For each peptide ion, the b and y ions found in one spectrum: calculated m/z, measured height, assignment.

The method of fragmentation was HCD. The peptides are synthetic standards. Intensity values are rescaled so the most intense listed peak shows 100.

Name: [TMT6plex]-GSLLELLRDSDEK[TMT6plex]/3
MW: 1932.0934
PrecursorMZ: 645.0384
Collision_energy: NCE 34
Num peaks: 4
505.3183 67 y2+
602.8404 67 y8++
714.8984 100 b11++
729.4344 33 b5+

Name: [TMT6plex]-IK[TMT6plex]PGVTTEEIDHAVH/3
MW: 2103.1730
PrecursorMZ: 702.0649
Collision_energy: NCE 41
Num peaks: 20
156.0768 100 y1+
255.1452 16 y2+
326.1823 6 y3+
343.2543 10 b1+
350.7597 10 b2++
427.7968 8 b4++
463.2412 3 y4+
477.3311 13 b5++
527.8549 14 b6++
578.3787 10 b7++
642.9000 35 b8++
700.5121 16 b2+
707.4213 50 b9++
763.9633 7 b10++
821.4768 47 b11++
854.5864 2 b4+
953.6548 3 b5+
1054.7025 2 b6+
1284.7927 1 b8+
1641.9464 1 b11+

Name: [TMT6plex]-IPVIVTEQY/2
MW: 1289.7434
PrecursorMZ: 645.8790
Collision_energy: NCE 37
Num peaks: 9
182.0812 10 y1+
310.1397 4 y2+
343.2543 49 b1+
440.3070 5 b2+
539.3754 63 b3+
652.4595 100 b4+
751.5280 38 b5+
852.5756 12 b6+
981.6182 8 b7+

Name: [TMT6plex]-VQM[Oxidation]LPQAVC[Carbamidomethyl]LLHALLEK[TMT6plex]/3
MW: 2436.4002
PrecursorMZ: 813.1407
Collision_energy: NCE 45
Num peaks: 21
329.2386 31 b1+
376.2757 60 y1+
457.2972 59 b2+
470.2949 4 y6++
505.3183 49 y2+
604.3326 59 b3+
618.4024 52 y3+
717.4167 100 b4+
731.4865 54 y4+
802.5236 57 y5+
814.4694 1 b5+
939.5825 25 y6+
942.5280 15 b6+
1013.5651 19 b7+
1052.6665 7 y7+
1112.6335 10 b8+
1165.7506 2 y8+
1272.6642 4 b9+
1325.7812 2 y9+
1385.7483 2 b10+
1498.8323 2 b11+

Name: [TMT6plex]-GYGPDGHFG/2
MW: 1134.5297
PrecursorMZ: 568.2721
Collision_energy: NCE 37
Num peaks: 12
223.1077 9 y2+
287.1917 5 b1+
360.1666 8 y3+
417.1881 4 y4+
450.2550 11 b2+
457.2219 29 b7++
507.2765 20 b3+
530.7561 3 b8++
686.2892 2 y7+
719.3562 47 b5+
776.3776 100 b6+
913.4365 5 b7+

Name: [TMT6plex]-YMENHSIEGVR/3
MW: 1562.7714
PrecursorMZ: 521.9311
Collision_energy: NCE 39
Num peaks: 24
175.1190 44 y1+
274.1874 2 y2+
331.2088 50 y3+
393.2336 28 b1+
399.2169 15 y7++
452.7129 26 b5++
456.2383 2 y8++
460.2514 45 y4+
496.2289 18 b6++
520.7596 2 y9++
524.2740 28 b2+
552.7709 1 b7++
573.3355 57 y5+
586.2798 2 y10++
617.2922 2 b8++
645.8029 2 b9++
653.3166 54 b3+
660.3675 100 y6+
695.3372 2 b10++
767.3596 80 b4+
797.4265 6 y7+
904.4185 1 b5+
911.4694 3 y8+
1040.5120 1 y9+

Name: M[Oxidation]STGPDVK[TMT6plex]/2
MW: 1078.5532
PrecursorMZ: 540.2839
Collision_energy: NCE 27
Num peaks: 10
235.0747 80 b2+
336.1224 16 b3+
344.2156 58 y4++
372.7263 28 y5++
376.2757 93 y1+
423.2502 45 y6++
475.3441 27 y2+
687.4238 87 y4+
744.4453 100 y5+
845.4930 43 y6+

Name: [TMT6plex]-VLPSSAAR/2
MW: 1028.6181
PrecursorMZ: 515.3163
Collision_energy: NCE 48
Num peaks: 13
175.1190 91 y1+
246.1561 9 y2+
317.1932 7 y3+
329.2386 100 b1+
404.2252 8 y4+
442.3227 80 b2+
491.2572 6 y5+
539.3754 2 b3+
588.3100 29 y6+
626.4075 11 b4+
701.3940 11 y7+
713.4395 12 b5+
784.4766 3 b6+

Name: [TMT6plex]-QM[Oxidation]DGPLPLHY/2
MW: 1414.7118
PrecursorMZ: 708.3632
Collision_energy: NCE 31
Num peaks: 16
319.1401 96 y2+
358.2288 8 b1+
432.2242 5 y3+
505.2642 3 b2+
529.2769 45 y4+
617.8262 12 b9++
620.2911 34 b3+
642.3610 2 y5+
677.3126 32 b4+
739.4138 1 y6+
774.3654 5 b5+
796.4352 19 y7+
887.4494 100 b6+
911.4622 1 y8+
984.5022 6 b7+
1097.5863 62 b8+